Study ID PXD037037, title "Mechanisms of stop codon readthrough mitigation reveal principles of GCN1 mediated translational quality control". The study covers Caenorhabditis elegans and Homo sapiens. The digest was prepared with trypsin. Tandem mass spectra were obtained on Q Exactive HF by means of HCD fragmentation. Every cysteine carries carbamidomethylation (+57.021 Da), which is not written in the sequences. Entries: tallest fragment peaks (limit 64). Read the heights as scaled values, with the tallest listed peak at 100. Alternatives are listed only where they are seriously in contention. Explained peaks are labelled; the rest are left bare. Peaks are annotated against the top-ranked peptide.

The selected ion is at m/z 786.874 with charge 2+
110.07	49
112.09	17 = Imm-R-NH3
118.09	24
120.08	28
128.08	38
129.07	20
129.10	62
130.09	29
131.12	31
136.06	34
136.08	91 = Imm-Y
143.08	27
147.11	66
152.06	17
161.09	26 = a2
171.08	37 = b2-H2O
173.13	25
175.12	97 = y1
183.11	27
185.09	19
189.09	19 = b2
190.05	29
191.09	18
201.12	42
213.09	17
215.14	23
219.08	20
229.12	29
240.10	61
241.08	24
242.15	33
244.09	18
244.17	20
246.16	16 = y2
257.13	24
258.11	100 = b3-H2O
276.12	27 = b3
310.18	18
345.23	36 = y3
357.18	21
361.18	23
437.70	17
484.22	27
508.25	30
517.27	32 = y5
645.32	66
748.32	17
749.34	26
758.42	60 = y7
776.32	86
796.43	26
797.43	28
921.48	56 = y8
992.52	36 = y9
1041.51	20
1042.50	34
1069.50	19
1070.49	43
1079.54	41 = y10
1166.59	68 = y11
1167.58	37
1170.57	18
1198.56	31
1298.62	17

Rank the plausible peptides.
{"TSSMSSAYLQGDVAR": 0.99}

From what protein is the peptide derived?
Uncharacterized protein F54D1.6 (F54D1.6, Q20762, Caenorhabditis elegans), residues 1251 to 1265.

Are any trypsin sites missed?
No missed cleavages.

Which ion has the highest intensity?
m/z: 258.11 | Ion: b3-H2O | Description: the first 3 residues (TSS), charge 1+ after loss of water

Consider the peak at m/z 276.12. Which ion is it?
The m/z 276.12 peak is b3, meaning the first 3 residues (TSS), charge 1+.